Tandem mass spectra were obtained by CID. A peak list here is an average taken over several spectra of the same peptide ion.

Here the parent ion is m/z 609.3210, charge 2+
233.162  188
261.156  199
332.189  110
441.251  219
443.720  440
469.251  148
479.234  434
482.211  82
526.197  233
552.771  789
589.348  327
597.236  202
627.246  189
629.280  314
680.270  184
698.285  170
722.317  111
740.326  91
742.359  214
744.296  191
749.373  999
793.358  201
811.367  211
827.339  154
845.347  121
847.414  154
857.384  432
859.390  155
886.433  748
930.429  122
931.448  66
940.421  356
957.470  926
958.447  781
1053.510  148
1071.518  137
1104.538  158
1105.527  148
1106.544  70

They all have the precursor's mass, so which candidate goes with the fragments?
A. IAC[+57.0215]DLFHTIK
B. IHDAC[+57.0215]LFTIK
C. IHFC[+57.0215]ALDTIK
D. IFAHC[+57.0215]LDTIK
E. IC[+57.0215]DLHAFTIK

D = IFAHC[+57.0215]LDTIK.

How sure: near certain
Interpreted peaks: 589.348 -> y5; 749.373 -> y6; 886.433 -> y7; 443.720 -> y7²⁺; 957.470 -> y8; 479.234 -> y8²⁺; 1104.538 -> y9; 552.771 -> y9²⁺; 261.156 -> b2; 332.189 -> b3; 469.251 -> b4; 629.280 -> b5; 742.359 -> b6; 857.384 -> b7; 1071.518 -> b9; 940.421 -> b8-H2O; 1053.510 -> b9-H2O; 233.162 -> a2; 441.251 -> a4; 482.211 -> int. AHC[+57.0215]L; 526.197 -> int. HC[+57.0215]LD; 1105.527 -> y9+i; 1106.544 -> y9+2i